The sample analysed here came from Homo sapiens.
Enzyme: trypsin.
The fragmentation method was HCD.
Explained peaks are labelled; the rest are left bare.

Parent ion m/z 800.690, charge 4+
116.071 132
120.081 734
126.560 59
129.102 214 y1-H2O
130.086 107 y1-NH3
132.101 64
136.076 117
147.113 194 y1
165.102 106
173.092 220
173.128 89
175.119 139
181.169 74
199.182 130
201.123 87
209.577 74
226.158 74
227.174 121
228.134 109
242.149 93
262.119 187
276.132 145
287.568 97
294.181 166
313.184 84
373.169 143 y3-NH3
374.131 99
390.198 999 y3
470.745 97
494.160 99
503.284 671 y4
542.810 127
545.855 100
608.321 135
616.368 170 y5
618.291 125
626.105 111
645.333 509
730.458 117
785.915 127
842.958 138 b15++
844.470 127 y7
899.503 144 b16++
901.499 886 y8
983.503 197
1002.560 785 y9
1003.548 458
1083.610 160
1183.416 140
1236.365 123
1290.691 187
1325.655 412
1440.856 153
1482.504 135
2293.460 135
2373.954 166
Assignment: ARGTRIVSDQN(+0.98)MQILLLSSLTGDLLLNEK
Estimated confidence: 0.35
Could also be: ARGTRIVSDQNMQ(+0.98)ILLLSSLTGDLLLNEK (confidence 0.30); ARGTRIVSDQ(+0.98)NMQILLLSSLTGDLLLNEK (confidence 0.20); something else (confidence 0.15)
The fragments leave the site open.
Source protein: Protocadherin beta-7 (PCDHB7, Q9Y5E2)
Location: 61-89
Species: Homo sapiens
Precursor neutral mass: 3198.731 Da